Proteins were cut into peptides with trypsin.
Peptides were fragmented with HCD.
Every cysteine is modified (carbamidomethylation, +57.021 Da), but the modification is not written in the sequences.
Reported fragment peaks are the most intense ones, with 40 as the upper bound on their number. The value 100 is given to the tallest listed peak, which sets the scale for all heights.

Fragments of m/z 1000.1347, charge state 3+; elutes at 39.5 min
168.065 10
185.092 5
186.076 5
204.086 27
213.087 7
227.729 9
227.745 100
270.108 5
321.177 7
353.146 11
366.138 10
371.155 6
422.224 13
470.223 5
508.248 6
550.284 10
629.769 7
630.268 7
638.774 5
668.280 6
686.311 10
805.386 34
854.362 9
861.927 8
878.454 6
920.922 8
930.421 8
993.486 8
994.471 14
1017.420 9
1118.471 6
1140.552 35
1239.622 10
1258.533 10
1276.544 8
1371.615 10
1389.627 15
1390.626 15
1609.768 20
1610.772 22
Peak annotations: y3 +SSK (321.177) | y4 +T (422.224) | y5 +Q (550.284) | y8 +TNI (878.454) | y9 +D (993.486) | y10 +F (1140.552) | y11 +V (1239.622) | y15 (1609.768) | y15++ (805.386) | y16++ +L (861.927) | b5 (508.248) | b6 +C (668.280) | b7 +W (854.362) | b8 +Y (1017.420) | b9 +T (1118.471) | b11 +GT (1276.544) | b11++ (638.774) | b12 +L (1389.627) | b11-H2O (1258.533) | b11-H2O++ (629.769) | b12-H2O (1371.615) | b12-H2O++ (686.311) | b17-H2O++ (920.922) | prec-NH3+++ (994.471) | internal PD-CO (185.092) | internal PD (213.087) | internal PDG (270.108) | internal PDGT (371.155) | internal PDGTV (470.223) | b11-H2O++ M+1 (630.268) | b12 M+1 (1390.626) | y15 M+1 (1610.772)
Best match: GDVVHCWYTGTLPDGTVFDTNIQTSSK
Match probability: 99%
Mass error: +0.3 ppm
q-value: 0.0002
Residues whose order the peaks leave open: G1-H5, G10-T11, P13-T16, T20-I22, S25-K27